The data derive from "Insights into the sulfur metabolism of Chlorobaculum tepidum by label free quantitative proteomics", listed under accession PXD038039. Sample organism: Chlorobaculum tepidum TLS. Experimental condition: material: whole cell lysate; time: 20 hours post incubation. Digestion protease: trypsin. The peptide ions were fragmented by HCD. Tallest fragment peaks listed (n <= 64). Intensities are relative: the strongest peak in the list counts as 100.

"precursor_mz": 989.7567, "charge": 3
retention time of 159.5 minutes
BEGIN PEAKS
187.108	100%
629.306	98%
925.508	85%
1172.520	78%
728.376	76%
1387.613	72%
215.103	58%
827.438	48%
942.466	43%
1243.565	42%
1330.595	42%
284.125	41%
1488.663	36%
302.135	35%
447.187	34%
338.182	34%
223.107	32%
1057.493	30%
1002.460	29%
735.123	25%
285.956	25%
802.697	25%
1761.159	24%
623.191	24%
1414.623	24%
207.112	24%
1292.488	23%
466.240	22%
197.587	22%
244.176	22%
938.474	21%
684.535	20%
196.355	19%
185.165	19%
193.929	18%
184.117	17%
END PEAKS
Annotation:
338.182 y2 +YR
466.240 y3 +Q
629.306 y4 +Y
728.376 y5 +V
827.438 y6 +V
942.466 y7 +D
1057.493 y8 +D
1172.520 y9 +D
1243.565 y10 +A
1330.595 y11 +S
1387.613 y12 +G
1488.663 y13 +T
215.103 b2 +DV
302.135 b3 +S
284.125 b3-H2O
447.187 b4-H2O
187.108 a2
Best candidate: DVSYFGDADQFSFTGSADDDVVYQYR - 99%
Explained intensity: 64%; Backbone bonds with an ion: 14 of 25; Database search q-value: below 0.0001; Source protein: Uncharacterized protein (CT1804, Q8KBI3); Organism: Chlorobaculum tepidum; Measured neutral mass: 2966.248 Da; Order not fixed by the main ion series: D1-V2, Y4-F13, Y25-R26